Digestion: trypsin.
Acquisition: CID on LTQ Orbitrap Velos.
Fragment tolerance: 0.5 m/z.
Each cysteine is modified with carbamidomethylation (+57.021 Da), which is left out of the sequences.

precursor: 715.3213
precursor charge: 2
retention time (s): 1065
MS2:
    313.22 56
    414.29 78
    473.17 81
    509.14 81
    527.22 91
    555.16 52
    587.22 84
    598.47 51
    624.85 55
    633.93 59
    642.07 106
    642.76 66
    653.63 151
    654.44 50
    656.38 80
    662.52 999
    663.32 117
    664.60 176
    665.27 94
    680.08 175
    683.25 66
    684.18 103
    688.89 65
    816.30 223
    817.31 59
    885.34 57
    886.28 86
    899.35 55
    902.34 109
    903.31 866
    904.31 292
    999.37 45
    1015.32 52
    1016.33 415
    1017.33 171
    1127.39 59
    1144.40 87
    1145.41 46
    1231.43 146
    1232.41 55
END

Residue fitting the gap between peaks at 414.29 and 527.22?
Between the peaks lies a gap of 112.93, matching leucine or isoleucine (L/I), for which the residue mass is 113.08.

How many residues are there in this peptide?
12 residues.

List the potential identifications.
TPSQLSDNNCR(+10.01)Q (0.99)

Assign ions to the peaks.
{"313.22": "y2", "473.17": "y3", "587.22": "y4", "816.30": "y6", "903.31": "y7", "1016.33": "y8", "1144.40": "y9", "1231.43": "y10", "665.27": "y11 2+", "414.29": "b4", "527.22": "b5", "683.25": "y5-H2O", "684.18": "y5-NH3", "885.34": "y7-H2O", "886.28": "y7-NH3", "999.37": "y8-NH3", "1127.39": "y9-NH3", "509.14": "b5-H2O or y8 2+", "817.31": "y6 M+1", "904.31": "y7 M+1", "1017.33": "y8 M+1", "1145.41": "y9 M+1", "1232.41": "y10 M+1"}

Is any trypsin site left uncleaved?
There are none.